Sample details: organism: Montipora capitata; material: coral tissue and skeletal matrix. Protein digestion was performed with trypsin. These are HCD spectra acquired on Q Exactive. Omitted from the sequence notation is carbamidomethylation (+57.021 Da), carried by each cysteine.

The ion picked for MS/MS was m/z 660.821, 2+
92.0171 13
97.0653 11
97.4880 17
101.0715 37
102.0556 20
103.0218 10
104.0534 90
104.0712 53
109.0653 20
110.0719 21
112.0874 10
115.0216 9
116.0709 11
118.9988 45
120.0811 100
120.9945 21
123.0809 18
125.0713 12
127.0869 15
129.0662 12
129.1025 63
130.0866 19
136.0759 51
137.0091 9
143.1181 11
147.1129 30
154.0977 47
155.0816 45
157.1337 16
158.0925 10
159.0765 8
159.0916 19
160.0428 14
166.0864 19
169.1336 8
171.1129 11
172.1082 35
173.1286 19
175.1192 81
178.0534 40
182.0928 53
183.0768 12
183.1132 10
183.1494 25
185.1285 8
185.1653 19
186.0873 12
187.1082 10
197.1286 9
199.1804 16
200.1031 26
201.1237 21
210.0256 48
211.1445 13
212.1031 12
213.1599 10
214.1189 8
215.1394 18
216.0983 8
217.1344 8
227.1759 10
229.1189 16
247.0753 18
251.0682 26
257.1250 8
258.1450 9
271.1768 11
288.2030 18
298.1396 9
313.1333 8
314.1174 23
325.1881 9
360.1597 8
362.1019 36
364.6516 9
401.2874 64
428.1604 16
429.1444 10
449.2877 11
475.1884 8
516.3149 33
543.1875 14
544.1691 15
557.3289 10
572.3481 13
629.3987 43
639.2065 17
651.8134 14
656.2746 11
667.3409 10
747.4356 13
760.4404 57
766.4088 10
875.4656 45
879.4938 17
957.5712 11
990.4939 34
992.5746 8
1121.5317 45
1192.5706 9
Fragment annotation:
175.1192  y1 +R
288.2030  y2 +L
401.2874  y3 +I
516.3149  y4 +D
629.3987  y5 +L
760.4404  y6 +M
875.4656  y7 +D
990.4939  y8 +D
1121.5317  y9 +M
1192.5706  y10 +A
200.1031  b2 +QA
158.0925  y1-17
271.1768  y2-17
182.0928  b2-18
183.0768  b2-17
313.1333  b3-18
314.1174  b3-17
428.1604  b4-18
429.1444  b4-17
543.1875  b5-18
544.1691  b5-17
101.0715  a1
172.1082  a2
651.8134  precursor-18(2+)
360.1597  int. DML
362.1019  int. MDD
475.1884  int. DDML
104.0534  imm M
112.0874  imm R-17
Assignment: QAMDDMLDILR
Confidence in the match: very strong
Mods: none; Intensity explained: 39%